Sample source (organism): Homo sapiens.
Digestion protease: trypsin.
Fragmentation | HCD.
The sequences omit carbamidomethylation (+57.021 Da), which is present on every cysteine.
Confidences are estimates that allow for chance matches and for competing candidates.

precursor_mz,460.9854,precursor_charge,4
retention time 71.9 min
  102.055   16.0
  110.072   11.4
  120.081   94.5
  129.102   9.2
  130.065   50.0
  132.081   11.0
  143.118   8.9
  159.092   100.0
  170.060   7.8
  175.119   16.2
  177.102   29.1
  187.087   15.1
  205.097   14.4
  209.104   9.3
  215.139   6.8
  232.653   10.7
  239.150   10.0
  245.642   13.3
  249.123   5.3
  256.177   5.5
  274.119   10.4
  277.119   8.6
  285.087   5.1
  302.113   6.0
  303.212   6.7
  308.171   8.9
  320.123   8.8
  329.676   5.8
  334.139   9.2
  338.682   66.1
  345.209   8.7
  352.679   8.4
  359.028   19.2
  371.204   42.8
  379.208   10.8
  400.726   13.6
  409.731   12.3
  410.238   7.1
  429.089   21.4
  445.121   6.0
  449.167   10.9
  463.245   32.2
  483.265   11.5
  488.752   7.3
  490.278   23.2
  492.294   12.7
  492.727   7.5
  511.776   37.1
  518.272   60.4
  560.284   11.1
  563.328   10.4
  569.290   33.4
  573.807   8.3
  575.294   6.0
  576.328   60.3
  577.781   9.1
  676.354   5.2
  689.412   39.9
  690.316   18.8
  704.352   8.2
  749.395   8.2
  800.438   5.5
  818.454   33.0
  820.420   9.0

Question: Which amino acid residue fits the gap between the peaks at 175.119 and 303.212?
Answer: The gap comes to 128.093. The residue that fits is lysine (K), residue mass 128.095.

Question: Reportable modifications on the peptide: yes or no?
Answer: Negative.

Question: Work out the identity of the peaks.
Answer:
| m/z | ion |
|---|---|
| 175.12 | y1 |
| 303.21 | y2 |
| 463.25 | y3 |
| 576.33 | y4 |
| 689.41 | y5 |
| 345.21 | y5^2 |
| 818.45 | y6 |
| 409.73 | y6^2 |
| 483.27 | y7^2 |
| 511.78 | y8^2 |
| 569.29 | y9^2 |
| 256.18 | b2 |
| 371.20 | b3 |
| 518.27 | b4 |
| 704.35 | b5 |
| 352.68 | b5^2 |
| 800.44 | y6-H2O |
| 400.73 | y6-H2O^2 |
| 560.28 | y9-H2O^2 |
| 239.15 | b2-NH3 |
| 120.08 | b2-NH3^2 |
| 177.10 | b3-H2O^2 |
| 490.28 | a4 |
| 676.35 | a5 |
| 205.10 | int GF |
| 249.12 | int FE-CO |
| 274.12 | int WD-CO |
| 277.12 | int FE |
| 302.11 | int WD |
| 320.12 | int DGF |
| 334.14 | int GFE |
| 449.17 | int DGFE |
| 102.06 | Imm-E |
| 159.09 | Imm-W |

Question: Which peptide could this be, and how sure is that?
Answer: VRDFWDGFEIICKR (confident, 99%)

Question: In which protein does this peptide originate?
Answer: Lysine-specific demethylase 3B (KDM3B, Q7LBC6), residues 1459 to 1472.

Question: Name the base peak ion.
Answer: The signal at m/z 159.092 is annotated Imm-W: the immonium ion of tryptophan.